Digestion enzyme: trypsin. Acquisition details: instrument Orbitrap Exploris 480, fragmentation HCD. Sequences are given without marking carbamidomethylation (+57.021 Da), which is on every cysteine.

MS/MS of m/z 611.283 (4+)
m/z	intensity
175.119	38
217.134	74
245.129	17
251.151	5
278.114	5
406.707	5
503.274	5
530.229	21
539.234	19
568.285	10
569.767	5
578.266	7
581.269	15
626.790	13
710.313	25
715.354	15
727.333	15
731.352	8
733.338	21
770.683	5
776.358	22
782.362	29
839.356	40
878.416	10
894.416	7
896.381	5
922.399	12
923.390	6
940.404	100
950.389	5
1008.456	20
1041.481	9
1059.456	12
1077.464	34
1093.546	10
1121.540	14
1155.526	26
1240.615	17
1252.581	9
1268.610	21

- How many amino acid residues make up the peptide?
  19 residues long.

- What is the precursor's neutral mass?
  (m/z − 1.00728) × 4 = 2441.103 Da.

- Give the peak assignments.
  175.119: y1
581.269: y4
710.313: y5
839.356: y6
940.404: y7
1077.464: y8
539.234: y8 2+
733.338: y17 3+
782.362: y18 3+
245.129: b2
406.707: b7 2+
569.767: b9 2+
1252.581: b10
626.790: b10 2+
922.399: y7-H2O
1059.456: y8-H2O
530.229: y8-H2O 2+
217.134: a2
251.151: internal LH
278.114: internal YN
503.274: internal FAQR

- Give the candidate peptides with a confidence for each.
  PFAQRPDYYNLHTEENYER
Confidence: confident, 98%
Other contenders: nothing close

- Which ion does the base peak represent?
  m/z 940.404 = y7; the last 7 residues (TEENYER), charge 1+.

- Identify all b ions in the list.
  b2, b7, b9 and b10.

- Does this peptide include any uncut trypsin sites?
  No missed sites.